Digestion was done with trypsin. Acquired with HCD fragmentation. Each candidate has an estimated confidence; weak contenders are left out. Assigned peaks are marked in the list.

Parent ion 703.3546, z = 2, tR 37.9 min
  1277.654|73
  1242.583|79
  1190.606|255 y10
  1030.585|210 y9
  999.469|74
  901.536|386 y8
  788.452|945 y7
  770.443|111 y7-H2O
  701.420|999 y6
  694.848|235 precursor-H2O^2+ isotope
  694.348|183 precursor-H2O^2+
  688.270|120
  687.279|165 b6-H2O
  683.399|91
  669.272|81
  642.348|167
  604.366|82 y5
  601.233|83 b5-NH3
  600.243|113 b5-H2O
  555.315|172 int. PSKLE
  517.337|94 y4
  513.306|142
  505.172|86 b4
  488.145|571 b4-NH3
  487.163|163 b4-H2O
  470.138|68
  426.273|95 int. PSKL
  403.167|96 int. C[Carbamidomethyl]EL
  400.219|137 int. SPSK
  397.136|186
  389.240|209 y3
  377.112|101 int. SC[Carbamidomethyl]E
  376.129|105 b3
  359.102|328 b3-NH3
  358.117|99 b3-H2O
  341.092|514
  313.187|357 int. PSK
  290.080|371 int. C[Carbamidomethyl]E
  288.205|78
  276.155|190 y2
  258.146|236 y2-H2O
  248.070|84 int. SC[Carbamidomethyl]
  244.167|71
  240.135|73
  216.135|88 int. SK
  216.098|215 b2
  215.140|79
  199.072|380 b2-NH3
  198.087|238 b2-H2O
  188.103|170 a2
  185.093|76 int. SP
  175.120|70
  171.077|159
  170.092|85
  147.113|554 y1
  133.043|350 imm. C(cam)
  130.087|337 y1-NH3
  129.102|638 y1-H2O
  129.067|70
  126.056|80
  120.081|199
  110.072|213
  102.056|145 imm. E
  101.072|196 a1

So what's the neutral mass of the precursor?
1404.695 Da, obtained as 2 × (m/z − 1.00728).

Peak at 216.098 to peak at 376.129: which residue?
The two peaks differ by 160.031; this matches cysteine (C) with carbamidomethylation, residue mass 160.031.

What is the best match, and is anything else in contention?
QSC[Carbamidomethyl]ELSPSKLEK - very strong, 99%

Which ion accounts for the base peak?
Identity of m/z 701.420: y6 - the last 6 residues (PSKLEK), charge 1+.